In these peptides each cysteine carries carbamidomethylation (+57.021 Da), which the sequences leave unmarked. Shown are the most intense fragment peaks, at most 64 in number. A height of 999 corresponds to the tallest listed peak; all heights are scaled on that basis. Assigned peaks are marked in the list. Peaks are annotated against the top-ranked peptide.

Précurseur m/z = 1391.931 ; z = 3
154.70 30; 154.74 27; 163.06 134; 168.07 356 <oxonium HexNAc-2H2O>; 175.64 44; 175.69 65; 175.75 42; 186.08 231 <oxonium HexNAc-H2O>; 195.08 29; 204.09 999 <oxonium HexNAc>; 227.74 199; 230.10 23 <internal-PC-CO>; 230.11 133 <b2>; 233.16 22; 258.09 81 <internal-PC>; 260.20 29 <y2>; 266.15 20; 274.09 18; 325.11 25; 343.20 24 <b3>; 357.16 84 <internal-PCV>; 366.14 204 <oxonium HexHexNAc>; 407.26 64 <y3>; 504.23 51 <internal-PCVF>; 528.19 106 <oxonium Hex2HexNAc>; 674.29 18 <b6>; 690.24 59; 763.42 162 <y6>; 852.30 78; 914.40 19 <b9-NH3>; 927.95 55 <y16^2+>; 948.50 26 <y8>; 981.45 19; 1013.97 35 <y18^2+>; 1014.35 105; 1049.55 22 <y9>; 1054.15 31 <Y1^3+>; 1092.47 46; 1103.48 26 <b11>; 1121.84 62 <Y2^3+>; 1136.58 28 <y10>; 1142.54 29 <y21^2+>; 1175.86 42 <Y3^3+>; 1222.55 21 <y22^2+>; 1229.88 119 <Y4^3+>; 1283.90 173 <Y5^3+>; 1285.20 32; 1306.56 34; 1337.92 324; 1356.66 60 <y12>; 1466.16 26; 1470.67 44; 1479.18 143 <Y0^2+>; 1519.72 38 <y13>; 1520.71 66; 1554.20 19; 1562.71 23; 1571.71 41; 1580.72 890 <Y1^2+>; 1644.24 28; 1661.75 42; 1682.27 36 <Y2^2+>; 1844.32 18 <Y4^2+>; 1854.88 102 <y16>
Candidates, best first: {"TQLGN[Glycan:HexNAc2Hex5]CSGIGDPTHYGYSTGQPCVFIK": "90%"}
Matched intensity: 73%
Residues the ladder does not order: T1-Q2, G4-N5, S7-I9, G10-D11, P12-H14, G16-Y17, G20-Q21, P22-V24, I26-K27

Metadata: Cleaved with trypsin. Fragmentation used: HCD.